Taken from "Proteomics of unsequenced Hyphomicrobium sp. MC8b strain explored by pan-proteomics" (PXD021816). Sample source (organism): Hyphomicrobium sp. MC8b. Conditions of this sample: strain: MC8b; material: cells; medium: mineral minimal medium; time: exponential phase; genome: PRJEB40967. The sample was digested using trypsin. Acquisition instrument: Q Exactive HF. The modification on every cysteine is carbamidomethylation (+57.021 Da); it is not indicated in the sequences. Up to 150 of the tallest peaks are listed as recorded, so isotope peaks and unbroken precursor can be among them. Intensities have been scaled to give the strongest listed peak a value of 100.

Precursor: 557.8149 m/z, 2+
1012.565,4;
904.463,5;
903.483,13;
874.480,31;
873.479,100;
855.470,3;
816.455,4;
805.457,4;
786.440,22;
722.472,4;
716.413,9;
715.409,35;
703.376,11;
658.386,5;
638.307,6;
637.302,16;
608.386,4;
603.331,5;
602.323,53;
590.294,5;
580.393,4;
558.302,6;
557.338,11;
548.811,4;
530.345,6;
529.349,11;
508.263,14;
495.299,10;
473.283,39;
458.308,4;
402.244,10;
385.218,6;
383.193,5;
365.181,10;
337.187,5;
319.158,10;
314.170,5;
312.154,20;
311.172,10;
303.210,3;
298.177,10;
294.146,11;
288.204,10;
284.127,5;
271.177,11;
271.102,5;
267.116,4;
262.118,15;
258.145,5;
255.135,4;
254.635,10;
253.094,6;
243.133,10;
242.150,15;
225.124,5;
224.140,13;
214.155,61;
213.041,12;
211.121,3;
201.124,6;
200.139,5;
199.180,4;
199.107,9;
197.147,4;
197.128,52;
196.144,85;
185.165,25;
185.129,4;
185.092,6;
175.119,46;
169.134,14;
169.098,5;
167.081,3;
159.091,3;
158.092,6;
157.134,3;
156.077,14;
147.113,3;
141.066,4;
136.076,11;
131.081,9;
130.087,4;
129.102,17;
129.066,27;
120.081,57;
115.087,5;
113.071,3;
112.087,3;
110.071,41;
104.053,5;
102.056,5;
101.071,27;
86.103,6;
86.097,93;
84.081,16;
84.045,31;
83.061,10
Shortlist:
* QISALEANLR, 99%
Modifications: none | Formula: C47H83N15O16 | Calculated monoisotopic mass: 1113.6142 Da | Intensity explained: 51% | Bond coverage: 8 of 9 | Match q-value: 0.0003 | From protein: DNA-binding transcriptional regulator, LysR family (SAMN04488557_3368, A0A1I7NT43) | Residues: 35-44 | Observed mass: 1113.615 Da
What each peak is:
m/z 84.045: immonium E-H2O
m/z 86.097: immonium L/I
m/z 101.071: a_1
m/z 102.056: immonium E
m/z 112.087: immonium R-NH3
m/z 157.134: int(AL-CO)
m/z 158.092: y_1-NH3
m/z 175.119: y_1
m/z 185.129: int(AL)
m/z 201.124: int(IS)
m/z 214.155: a_2
m/z 224.140: b_2-H2O
m/z 225.124: b_2-NH3
m/z 242.150: b_2
m/z 243.133: int(LE)
m/z 271.177: y_2-NH3
m/z 288.204: y_2
m/z 311.172: b_3-H2O
m/z 312.154: b_3-NH3
m/z 314.170: int(ALE)
m/z 383.193: b_4-NH3
m/z 385.218: y_3-NH3
m/z 402.244: y_3
m/z 473.283: y_4
m/z 495.299: b_5-H2O
m/z 548.811: p-H2O++
m/z 602.323: y_5
m/z 603.331: y_5 iso1
m/z 715.409: y_6
m/z 716.413: y_6 iso1
m/z 786.440: y_7
m/z 855.470: y_8-H2O
m/z 873.479: y_8
m/z 874.480: y_8 iso1